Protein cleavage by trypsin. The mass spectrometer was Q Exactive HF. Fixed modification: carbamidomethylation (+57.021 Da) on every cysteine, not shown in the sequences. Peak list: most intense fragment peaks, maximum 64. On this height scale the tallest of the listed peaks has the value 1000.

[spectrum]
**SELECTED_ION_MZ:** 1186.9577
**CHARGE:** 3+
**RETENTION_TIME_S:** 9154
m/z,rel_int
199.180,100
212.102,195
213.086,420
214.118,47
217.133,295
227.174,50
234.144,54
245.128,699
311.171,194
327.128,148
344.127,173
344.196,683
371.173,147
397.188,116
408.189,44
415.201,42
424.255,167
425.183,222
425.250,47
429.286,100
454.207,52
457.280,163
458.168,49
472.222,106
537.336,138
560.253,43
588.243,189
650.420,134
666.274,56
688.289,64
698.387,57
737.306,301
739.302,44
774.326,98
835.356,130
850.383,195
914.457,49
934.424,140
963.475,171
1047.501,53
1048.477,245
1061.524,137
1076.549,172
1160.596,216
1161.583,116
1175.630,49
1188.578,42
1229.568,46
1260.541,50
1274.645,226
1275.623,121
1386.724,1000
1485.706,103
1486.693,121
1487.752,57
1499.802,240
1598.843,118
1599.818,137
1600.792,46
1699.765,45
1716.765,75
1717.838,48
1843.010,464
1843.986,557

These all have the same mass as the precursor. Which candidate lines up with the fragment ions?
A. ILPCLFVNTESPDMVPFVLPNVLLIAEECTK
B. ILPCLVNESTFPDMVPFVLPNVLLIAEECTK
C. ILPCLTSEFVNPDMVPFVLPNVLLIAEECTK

Select C (ILPCLTSEFVNPDMVPFVLPNVLLIAEECTK). b and y ions matched: 12 for A, 12 for B and 16 for C.

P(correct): 99%
Ions assigned: {"199.180": "a2", "227.174": "b2", "311.171": "int VNP", "327.128": "int NPD", "344.127": "int PDM", "344.196": "int VPF", "371.173": "int LPC", "408.189": "y3", "424.255": "int VLPN", "457.280": "int PFVL", "458.168": "int NPDM", "472.222": "int PCLT", "537.336": "int PNVLL", "650.420": "int PNVLLI", "666.274": "y5", "688.289": "int PCLTSE", "698.387": "b6", "737.306": "y6", "850.383": "y7", "914.457": "b8", "963.475": "y8", "1061.524": "b9", "1076.549": "y9", "1160.596": "b10", "1175.630": "y10", "1274.645": "b11", "1386.724": "y12", "1499.802": "y13", "1843.010": "y16"}